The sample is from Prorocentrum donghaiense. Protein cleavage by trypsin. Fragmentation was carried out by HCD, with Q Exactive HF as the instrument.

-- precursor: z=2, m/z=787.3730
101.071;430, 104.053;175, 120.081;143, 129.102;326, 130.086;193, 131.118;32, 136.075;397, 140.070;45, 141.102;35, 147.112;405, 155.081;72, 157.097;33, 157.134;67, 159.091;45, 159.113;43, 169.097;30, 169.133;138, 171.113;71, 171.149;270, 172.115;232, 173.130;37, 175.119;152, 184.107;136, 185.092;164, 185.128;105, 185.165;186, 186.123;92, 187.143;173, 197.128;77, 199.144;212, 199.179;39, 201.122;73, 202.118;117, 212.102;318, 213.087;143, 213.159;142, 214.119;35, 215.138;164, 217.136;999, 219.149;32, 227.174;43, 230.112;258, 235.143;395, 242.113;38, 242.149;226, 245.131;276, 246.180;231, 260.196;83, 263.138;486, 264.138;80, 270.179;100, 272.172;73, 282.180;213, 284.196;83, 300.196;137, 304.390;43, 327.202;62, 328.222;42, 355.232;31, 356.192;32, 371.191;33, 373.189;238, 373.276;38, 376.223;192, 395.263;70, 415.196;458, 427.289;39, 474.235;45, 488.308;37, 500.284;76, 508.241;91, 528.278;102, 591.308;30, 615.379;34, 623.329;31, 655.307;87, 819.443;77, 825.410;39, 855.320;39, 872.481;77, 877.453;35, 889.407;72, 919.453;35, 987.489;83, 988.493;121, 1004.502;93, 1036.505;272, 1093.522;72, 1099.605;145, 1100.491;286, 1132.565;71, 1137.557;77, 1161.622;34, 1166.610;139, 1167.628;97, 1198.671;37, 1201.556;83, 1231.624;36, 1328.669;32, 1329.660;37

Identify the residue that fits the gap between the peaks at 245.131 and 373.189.
Observed 128.058, residue mass 128.059, matched to glutamine (Q).

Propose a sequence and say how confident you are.
MIQTPNSFFM(+15.99)DVK
Confidence: 99%

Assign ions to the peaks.
* 217.136 = a2
* 101.071 = immonium Q
* 147.112 = y1
* 129.102 = y1-H2O
* 1100.491 = y9
* 245.131 = b2
* 1036.505 = y9-CH4SO
* 373.189 = b3
* 246.180 = y2
* 130.086 = y1-NH3
* 104.053 = immonium M
* 120.081 = immonium F
* 508.241 = y4
* 655.307 = y5
* 1201.556 = y10
* 1137.557 = y10-CH4SO
* 889.407 = y7
* 474.235 = b4
* 825.410 = y7-CH4SO
* 591.308 = y5-CH4SO

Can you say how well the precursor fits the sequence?
The computed m/z is 787.3731; the error is therefore -0.1 ppm.